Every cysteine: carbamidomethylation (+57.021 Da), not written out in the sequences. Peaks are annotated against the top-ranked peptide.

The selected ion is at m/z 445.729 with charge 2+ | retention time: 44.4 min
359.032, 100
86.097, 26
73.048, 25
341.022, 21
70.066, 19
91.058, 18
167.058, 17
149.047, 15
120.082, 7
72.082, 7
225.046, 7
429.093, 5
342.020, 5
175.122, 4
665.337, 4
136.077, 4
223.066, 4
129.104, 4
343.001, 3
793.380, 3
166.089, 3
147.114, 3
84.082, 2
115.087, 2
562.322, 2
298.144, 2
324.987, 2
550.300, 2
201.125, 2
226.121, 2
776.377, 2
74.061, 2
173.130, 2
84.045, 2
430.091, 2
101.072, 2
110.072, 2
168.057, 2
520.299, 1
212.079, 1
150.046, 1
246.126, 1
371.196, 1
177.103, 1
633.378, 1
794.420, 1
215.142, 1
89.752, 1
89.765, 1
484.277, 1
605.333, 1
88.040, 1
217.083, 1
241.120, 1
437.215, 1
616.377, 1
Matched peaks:
mz,ion
175.122,y1+ +R
550.300,y4+ +FLD
665.337,y5+ +D
793.380,y6+ +Q
226.121,b2+ +PQ
776.377,y6-NH3+
437.215,p-NH3++
70.066,immonium P
84.045,immonium Q-NH3
86.097,immonium L/I
88.040,immonium D
101.072,immonium Q
120.082,immonium F
Top candidate: PQDFLDR
Estimated probability: 0.60
Observed mass: 889.443 Da

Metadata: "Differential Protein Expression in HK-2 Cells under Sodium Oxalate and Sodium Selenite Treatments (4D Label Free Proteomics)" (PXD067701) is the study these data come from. The specimen is from Homo sapiens. Sample details: strain: HK-2; material: cells; treatment: sodium oxalate. The protease here was trypsin. The fragmentation method was HCD, and the measurements were made on Q Exactive.